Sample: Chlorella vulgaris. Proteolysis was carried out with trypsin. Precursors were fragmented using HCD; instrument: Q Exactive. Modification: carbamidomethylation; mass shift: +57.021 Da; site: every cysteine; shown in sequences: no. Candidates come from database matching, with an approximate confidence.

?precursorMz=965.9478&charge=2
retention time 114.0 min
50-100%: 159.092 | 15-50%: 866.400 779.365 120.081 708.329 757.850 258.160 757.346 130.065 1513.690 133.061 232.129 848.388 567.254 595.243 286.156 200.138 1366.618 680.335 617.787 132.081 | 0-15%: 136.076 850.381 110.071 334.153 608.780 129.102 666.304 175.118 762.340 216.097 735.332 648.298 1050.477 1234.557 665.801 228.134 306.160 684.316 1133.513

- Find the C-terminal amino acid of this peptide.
  N = asparagine.

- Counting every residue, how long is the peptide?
  Residue count: 17.

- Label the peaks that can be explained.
  133.06 is y1 +N, 232.13 is y2 +V, 228.13 is b2 +NL, 595.24 is b5 +DDH, 708.33 is b6 +L, 779.37 is b7 +A, 866.40 is b8 +S, 1050.48 is b10 +PS, 1366.62 is b13 +TTN, 1513.69 is b14 +F, 757.35 is b14^2, 850.38 is b15^2 +W, 762.34 is b7-NH3, 848.39 is b8-H2O, 1133.51 is b11-H2O, 567.25 is b11-H2O^2, 1234.56 is b12-H2O, 617.79 is b12-H2O^2, 200.14 is a2, 680.34 is a6, 216.10 is internal TN, 258.16 is internal WV-CO, 286.16 is internal WV, 306.16 is internal FW-CO, 334.15 is internal FW, 648.30 is internal PSTTNF, 110.07 is H immonium, 120.08 is F immonium, 159.09 is W immonium, 757.85 is b14^2 isotope

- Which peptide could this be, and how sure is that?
  NLDDHLASPSTTNFWVN
Confidence: almost certain

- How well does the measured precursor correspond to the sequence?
  Compared with the calculated m/z (965.9501), the error amounts to -2.4 ppm.

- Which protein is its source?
  Chlorophyll a-b binding protein, chloroplastic (D9Q98_001760, A0A9D4TV63), residues 221 to 237.